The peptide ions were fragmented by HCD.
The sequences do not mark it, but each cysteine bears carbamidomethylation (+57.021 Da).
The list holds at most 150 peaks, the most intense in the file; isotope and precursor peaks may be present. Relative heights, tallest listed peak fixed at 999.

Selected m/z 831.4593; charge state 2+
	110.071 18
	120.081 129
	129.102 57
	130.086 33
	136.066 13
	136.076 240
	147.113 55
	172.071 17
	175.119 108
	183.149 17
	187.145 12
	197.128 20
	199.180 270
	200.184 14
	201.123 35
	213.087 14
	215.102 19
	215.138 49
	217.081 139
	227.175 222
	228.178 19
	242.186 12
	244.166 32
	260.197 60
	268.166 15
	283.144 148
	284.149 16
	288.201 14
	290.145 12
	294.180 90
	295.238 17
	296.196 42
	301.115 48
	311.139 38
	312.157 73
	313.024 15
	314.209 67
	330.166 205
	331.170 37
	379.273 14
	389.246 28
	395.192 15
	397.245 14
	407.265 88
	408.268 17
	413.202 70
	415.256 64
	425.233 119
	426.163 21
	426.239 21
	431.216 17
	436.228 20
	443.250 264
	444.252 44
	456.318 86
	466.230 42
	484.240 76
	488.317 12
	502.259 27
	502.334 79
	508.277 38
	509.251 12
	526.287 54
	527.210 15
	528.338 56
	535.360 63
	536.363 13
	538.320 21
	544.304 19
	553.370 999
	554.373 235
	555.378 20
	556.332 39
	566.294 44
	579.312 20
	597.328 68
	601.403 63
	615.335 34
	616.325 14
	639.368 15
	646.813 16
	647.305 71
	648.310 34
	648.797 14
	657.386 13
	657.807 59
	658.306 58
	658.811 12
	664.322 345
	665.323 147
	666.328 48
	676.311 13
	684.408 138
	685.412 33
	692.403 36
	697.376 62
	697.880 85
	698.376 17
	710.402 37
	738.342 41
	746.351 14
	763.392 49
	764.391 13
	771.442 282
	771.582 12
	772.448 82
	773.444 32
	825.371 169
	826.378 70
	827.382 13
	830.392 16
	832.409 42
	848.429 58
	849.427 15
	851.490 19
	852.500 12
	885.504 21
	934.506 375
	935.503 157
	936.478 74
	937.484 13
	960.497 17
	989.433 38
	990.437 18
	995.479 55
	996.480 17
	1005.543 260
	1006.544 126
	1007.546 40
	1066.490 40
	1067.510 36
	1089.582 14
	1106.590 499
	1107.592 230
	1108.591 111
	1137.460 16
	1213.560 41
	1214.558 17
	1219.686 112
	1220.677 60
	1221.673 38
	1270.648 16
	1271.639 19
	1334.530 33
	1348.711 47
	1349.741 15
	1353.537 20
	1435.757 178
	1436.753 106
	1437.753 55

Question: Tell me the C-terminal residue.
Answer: Lysine, i.e. K.

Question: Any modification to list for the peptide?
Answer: The answer is no.

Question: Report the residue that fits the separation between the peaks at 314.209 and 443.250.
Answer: Subtraction gives 129.041, which matches the residue mass of glutamate (E) (129.043).

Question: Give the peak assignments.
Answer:
553.370 → y5
1106.590 → y10
934.506 → y8
771.442 → y7
199.180 → a2
443.250 → b4
1005.543 → y9
136.076 → immonium Y
554.373 → y5 iso1
1107.592 → y10 iso1
227.175 → b2
330.166 → int. LSE
1435.757 → y13
935.503 → y8 iso1
217.081 → int. SE
684.408 → y6
1006.544 → y9 iso1
1108.591 → y10 iso2
1436.753 → y13 iso1
294.180 → int. PPV
407.265 → int. PPVI
456.318 → y4
772.448 → y7 iso1
312.157 → int. LSE-H2O
314.209 → b3
415.256 → a4
260.197 → y2
129.102 → y1-H2O
528.338 → a5
1437.753 → y13 iso2
147.113 → y1
215.138 → int. IT
1348.711 → y12
444.252 → b4 iso1
296.196 → b3-H2O
1007.546 → y9 iso2
556.332 → b5
331.170 → int. LSE iso1
710.402 → b7-H2O
201.123 → int. LS
130.086 → y1-NH3
685.412 → y6 iso1
538.320 → b5-H2O
555.378 → y5 iso2
197.128 → int. PV
228.178 → b2 iso1
960.497 → b9-H2O
431.216 → int. SEIT
408.268 → int. PPVI iso1
639.368 → b6-H2O
200.184 → a2 iso1
657.386 → b6
187.145 → int. IT-CO
242.186 → y2-H2O

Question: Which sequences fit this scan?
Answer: ILSEITAYSMPPVIK
Posterior probability: 0.99

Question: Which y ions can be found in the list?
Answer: y1, y2, y4, y5, y6, y7, y8, y9, y10, y12 and y13.

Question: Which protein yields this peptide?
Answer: Protein Z-dependent protease inhibitor (SERPINA10, Q9UK55), residues 401 to 415.